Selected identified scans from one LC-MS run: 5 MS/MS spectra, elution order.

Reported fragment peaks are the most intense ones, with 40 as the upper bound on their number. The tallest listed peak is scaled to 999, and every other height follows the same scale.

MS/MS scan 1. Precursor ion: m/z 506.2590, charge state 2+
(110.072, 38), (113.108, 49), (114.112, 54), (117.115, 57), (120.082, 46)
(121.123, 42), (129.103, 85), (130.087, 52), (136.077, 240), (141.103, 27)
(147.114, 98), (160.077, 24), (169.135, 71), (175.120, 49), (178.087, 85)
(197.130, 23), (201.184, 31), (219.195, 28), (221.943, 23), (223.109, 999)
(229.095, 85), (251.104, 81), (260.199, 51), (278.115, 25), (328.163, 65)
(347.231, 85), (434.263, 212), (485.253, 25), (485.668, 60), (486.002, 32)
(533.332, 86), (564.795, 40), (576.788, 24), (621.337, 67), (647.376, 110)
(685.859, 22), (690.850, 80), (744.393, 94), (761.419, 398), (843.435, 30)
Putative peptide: SYNNVSSLK
Probability correct: 0.99
Order taken from the database: S1-Y2
Peak labels: 129.10 (y1-H2O) | 130.09 (y1-NH3) | 136.08 (imm Y) | 147.11 (y1) | 223.11 (a2) | 229.10 (int(NN)) | 251.10 (b2) | 260.20 (y2) | 278.12 (int(YN)) | 328.16 (int(NNV)) | 347.23 (y3) | 434.26 (y4) | 533.33 (y5) | 647.38 (y6) | 744.39 (y7-NH3) | 761.42 (y7)

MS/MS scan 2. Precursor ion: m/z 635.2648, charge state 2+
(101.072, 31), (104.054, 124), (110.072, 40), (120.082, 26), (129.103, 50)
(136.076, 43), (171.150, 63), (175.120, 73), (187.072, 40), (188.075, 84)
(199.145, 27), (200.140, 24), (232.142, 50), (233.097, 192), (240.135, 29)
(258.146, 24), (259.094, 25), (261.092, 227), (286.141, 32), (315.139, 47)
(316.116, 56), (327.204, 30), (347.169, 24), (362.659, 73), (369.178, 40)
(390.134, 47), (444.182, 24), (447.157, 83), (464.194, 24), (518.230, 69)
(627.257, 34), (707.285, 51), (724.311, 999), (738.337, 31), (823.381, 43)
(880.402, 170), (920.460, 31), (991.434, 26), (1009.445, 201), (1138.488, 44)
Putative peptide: MEEGVPYC(+57.02)ER
Probability correct: 0.99
Order taken from the database: C8-E9
Peak labels: 104.05 (imm M) | 136.08 (imm Y) | 175.12 (y1) | 187.07 (int(EG)) | 233.10 (a2) | 259.09 (int(EE)) | 261.09 (b2) | 286.14 (int(EGV)) | 316.12 (int(EEG)) | 362.66 (y5++) | 390.13 (b3) | 447.16 (b4) | 464.19 (y3) | 627.26 (y4) | 707.29 (y5-NH3) | 724.31 (y5) | 823.38 (y6) | 880.40 (y7) | 991.43 (y8-H2O) | 1009.45 (y8) | 1138.49 (y9)

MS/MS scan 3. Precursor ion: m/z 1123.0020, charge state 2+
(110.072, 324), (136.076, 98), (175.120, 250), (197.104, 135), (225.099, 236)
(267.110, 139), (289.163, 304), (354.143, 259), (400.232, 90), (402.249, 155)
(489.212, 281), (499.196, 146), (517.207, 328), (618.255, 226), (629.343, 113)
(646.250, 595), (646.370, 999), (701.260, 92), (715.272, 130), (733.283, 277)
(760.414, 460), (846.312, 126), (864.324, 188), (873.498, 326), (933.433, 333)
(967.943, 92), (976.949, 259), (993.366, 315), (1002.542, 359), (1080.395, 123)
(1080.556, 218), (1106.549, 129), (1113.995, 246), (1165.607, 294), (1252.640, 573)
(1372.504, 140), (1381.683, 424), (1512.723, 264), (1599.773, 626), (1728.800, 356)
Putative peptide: YESHESMESYELNPFINR
Probability correct: 0.99
Order taken from the database: Y1-E2, P14-F15
Peak labels: 110.07 (imm H) | 136.08 (imm Y) | 175.12 (y1) | 197.10 (int(SH-CO)) | 225.10 (int(SH)) | 267.11 (int(HE)) | 289.16 (y2) | 354.14 (int(ESH)) | 402.25 (y3) | 489.21 (a4) | 499.20 (b4-H2O) | 517.21 (b4) | 618.26 (a5) | 629.34 (y5-NH3) | 646.25 (b5) | 646.37 (y5) | 715.27 (b6-H2O) | 733.28 (b6) | 760.41 (y6) | 846.31 (b7-H2O) | 864.32 (b7) | 873.50 (y7) | 933.43 (y15++) | 967.94 (y16-H2O++) | 976.95 (y16++) | 993.37 (b8) | 1002.54 (y8) | 1080.40 (b9) | 1114.00 (precursor-H2O++) | 1165.61 (y9) | 1252.64 (y10) | 1372.50 (b11) | 1381.68 (y11) | 1512.72 (y12) | 1728.80 (y14)

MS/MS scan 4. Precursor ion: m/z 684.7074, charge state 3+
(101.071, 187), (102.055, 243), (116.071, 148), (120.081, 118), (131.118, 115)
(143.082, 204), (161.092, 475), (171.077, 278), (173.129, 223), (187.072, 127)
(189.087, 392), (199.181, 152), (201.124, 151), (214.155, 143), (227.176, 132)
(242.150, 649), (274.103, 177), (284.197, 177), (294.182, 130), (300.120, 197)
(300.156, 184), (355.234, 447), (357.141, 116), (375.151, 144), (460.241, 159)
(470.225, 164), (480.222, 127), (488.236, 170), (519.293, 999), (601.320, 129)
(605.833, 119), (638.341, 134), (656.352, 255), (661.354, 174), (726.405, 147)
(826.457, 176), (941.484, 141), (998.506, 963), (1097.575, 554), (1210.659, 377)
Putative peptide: TSEGLILQLVGDAVHPQFK
Probability correct: 0.99
Order taken from the database: T1-S2, E3-G4, L7-Q8, A13-V14, P16-Q17, F18-K19
Peak labels: 101.07 (imm Q) | 102.06 (imm E) | 120.08 (imm F) | 161.09 (a2) | 171.08 (b2-H2O) | 187.07 (int(EG)) | 189.09 (b2) | 199.18 (int(LI-CO)) | 214.16 (int(LQ-CO)) | 227.18 (int(LI)) | 242.15 (int(LQ)) | 274.10 (int(SEG)) | 284.20 (int(GLI)) | 294.18 (y2) | 300.12 (b3-H2O) | 300.16 (int(EGL)) | 355.23 (int(ILQ)) | 357.14 (b4-H2O) | 375.15 (b4) | 460.24 (a5) | 470.23 (b5-H2O) | 488.24 (b5) | 519.29 (y4) | 601.32 (b6) | 605.83 (y11++) | 656.35 (y5) | 661.35 (y12-NH3++) | 726.41 (y13++) | 826.46 (y7) | 941.48 (y8) | 998.51 (y9) | 1097.58 (y10) | 1210.66 (y11)

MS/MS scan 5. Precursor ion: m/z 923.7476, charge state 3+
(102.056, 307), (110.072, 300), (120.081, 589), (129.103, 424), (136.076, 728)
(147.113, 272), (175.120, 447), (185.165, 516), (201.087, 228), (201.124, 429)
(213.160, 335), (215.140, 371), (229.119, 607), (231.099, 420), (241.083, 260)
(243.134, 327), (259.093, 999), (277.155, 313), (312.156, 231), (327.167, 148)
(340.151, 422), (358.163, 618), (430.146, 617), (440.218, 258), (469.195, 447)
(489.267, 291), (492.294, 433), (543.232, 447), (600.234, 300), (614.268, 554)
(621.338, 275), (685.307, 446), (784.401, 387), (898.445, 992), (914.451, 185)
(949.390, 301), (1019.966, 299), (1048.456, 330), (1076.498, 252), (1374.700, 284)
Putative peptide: EEVEMLVAGHEDSN(+0.98)GC(+57.02)INYEAFVR
Probability correct: 0.90
Order taken from the database: E4-M5, L6-I17, A21-V23
Peak labels: 102.06 (a1) | 110.07 (imm H) | 120.08 (imm F) | 136.08 (imm Y) | 175.12 (y1) | 185.17 (int(LV-CO)) | 201.09 (int(EA)) | 201.12 (int(EV-CO)) | 213.16 (int(LV)) | 229.12 (int(EV)) | 231.10 (a2) | 241.08 (b2-H2O) | 259.09 (b2) | 340.15 (b3-H2O) | 358.16 (b3) | 469.20 (b4-H2O) | 492.29 (y4) | 600.23 (b5-H2O) | 621.34 (y5) | 784.40 (y6) | 898.45 (y7) | 1076.50 (y19++)

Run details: Species sampled: Homo sapiens. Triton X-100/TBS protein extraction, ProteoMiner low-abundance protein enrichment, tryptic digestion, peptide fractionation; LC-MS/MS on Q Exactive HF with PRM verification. Experimental condition: material: kidney tissue; method: LC-MS/MS, Q Exactive HF. These are HCD spectra.